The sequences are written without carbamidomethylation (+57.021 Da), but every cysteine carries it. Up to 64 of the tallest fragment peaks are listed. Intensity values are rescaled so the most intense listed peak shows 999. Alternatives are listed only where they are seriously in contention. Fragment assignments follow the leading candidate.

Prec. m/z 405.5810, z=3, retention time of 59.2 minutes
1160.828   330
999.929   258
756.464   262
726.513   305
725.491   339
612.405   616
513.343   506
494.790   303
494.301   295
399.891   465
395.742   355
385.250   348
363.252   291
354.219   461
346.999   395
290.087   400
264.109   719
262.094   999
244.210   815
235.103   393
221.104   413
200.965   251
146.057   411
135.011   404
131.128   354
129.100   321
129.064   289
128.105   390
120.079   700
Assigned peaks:
- y3 +PIR, 385.250
- y4 +K, 513.343
- y5 +V, 612.405
- y6 +L, 725.491
- y6^2+, 363.252
- y8^2+ +DF, 494.301
- b2 +GA, 129.064
- parent-NH3^3+, 399.891
- immonium F, 120.079
Interpretation: GAVDFLVKPIR [near certain]
Modifications: none
Calculated monoisotopic mass: 1213.7183 Da
Share of listed intensity explained: 31%
Bonds covered: 6 of 10
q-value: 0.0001
Stretches of unproven order: G1-A2, D4-F5, P9-R11

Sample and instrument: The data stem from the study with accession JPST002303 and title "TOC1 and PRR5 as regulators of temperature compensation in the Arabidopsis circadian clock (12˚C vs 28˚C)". Species: Arabidopsis thaliana. The enzyme used for digestion was trypsin. Instrument: Orbitrap Exploris 480, HCD.